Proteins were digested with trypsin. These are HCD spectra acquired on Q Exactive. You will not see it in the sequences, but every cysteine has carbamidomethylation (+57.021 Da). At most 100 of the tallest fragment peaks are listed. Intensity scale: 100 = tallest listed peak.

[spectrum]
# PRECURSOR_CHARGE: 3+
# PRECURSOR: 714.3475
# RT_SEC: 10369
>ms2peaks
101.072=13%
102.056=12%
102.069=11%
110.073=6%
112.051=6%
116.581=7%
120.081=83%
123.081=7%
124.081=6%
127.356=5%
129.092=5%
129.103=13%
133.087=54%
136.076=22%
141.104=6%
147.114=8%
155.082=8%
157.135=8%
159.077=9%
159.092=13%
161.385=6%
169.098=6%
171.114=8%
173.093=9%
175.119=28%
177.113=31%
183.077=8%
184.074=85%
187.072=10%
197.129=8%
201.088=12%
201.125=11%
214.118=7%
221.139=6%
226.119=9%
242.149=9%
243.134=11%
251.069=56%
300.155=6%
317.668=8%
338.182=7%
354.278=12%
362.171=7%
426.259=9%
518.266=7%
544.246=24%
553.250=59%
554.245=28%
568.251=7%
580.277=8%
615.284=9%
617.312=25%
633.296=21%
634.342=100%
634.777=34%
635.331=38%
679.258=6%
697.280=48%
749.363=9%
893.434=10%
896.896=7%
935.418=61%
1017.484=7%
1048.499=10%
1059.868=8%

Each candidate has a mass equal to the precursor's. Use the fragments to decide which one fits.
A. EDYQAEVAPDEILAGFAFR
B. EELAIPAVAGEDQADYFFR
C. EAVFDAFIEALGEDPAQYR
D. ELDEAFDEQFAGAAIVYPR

EAVFDAFIEALGEDPAQYR, labeled C.

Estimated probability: 99%
Explained peaks: y5 = 634.342 | imm. F = 120.081 | y8 = 935.418 | y1 = 175.119 | y5-NH3 = 617.312 | b5-H2O = 544.246 | imm. Y = 136.076 | b6 = 633.296 | imm. Q = 101.072 | b2 = 201.088 | a1 = 102.056 | y9 = 1048.499 | b8 = 893.434 | y6 = 749.363 | b6-H2O = 615.284 | ALG internal = 242.149 | a2 = 173.093 | y5++ = 317.668 | b2-H2O = 183.077 | y2 = 338.182 | VFD internal = 362.171 | b3 = 300.155